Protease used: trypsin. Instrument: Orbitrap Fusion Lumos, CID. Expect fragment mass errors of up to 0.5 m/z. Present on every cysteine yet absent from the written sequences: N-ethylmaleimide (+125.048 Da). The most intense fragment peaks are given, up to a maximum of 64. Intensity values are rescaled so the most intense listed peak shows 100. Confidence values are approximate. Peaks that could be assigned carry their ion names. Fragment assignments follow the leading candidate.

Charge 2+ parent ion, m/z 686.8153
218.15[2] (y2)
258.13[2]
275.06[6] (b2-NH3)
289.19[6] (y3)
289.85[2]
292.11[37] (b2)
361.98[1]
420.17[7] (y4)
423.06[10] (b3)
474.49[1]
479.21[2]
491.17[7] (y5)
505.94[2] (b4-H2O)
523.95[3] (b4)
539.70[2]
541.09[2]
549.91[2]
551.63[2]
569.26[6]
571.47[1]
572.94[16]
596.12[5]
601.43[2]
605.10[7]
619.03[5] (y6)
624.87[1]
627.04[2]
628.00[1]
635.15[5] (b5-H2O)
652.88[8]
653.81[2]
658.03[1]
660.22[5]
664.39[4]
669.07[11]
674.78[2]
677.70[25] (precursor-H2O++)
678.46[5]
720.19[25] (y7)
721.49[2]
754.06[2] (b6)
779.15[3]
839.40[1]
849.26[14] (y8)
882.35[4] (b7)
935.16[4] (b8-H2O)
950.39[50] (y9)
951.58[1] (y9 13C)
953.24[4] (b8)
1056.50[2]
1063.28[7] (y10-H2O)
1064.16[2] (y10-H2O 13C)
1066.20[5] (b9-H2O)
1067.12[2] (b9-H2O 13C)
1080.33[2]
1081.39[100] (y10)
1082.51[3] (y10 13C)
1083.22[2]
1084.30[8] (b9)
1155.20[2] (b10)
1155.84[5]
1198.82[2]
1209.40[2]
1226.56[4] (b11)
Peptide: YQMTETQAMAAK (99%)
Modifications: none
Elemental formula: C57H93N15O20S2
Monoisotopic mass: 1371.6163 Da
Precursor error: -0.2 ppm
Share of listed intensity explained: 75%
Backbone bonds with an ion: 10 of 11
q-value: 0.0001